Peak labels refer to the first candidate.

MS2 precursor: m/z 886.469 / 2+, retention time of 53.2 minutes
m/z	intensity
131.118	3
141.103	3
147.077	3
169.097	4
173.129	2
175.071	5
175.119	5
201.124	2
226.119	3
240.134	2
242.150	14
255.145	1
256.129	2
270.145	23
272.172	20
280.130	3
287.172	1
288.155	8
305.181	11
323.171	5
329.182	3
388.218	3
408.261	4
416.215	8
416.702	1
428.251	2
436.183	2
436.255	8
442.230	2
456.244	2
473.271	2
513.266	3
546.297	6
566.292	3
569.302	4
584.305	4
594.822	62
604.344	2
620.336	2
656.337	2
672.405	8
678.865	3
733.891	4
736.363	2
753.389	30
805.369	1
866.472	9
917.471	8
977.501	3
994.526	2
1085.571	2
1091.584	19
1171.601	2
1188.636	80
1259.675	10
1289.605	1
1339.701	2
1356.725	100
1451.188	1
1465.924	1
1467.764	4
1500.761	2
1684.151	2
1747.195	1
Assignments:
  141.103 internal PA-28
  147.077 a(2)
  169.097 internal PA
  173.129 internal SL-28
  175.071 b(2)
  175.119 y(1)
  201.124 internal SL
  226.119 internal QP
  242.150 internal LQ
  255.145 y(2)-17
  256.129 internal SPA
  270.145 b(3)-18
  272.172 y(2)
  288.155 b(3)
  323.171 internal PPQ
  329.182 internal SLQ
  388.218 a(4)
  416.215 b(4)
  436.255 internal PPQL
  513.266 b(5)
  546.297 y(10)^2+
  566.292 b(6)-18
  569.302 y(5)
  584.305 b(6)
  594.822 y(11)^2+
  604.344 internal PAPPQL
  620.336 internal PPQLPS
  656.337 y(6)
  678.865 y(13)^2+
  733.891 y(14)-18^2+
  736.363 y(7)-17
  753.389 y(7)
  866.472 y(8)
  977.501 y(9)-17
  994.526 y(9)
  1091.584 y(10)
  1171.601 y(11)-17
  1188.636 y(11)
  1259.675 y(12)
  1339.701 y(13)-17
  1356.725 y(13)
  1467.764 y(14)-17
  1500.761 b(15)
Ranking:
1. SSLQPAPPQLPSPAEPR | 99%
Modifications: none
Formula: C78H126N22O25
Matched intensity: 89%
From protein: Microtubule-associated protein 1A (MAP1A, P78559)
Species: Homo sapiens
Observed mass: 1770.923 Da
Order not shown by the fragments: P13-E15

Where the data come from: Species: Homo sapiens. Sample details: clinical group: histologically normal; time: adult; material: frontal cortex; extract: basic reversed-phase peptide fractionation; method: basic reversed-phase fractionation, LTQ Orbitrap Elite; fraction: 06. Fragment ions were generated by HCD.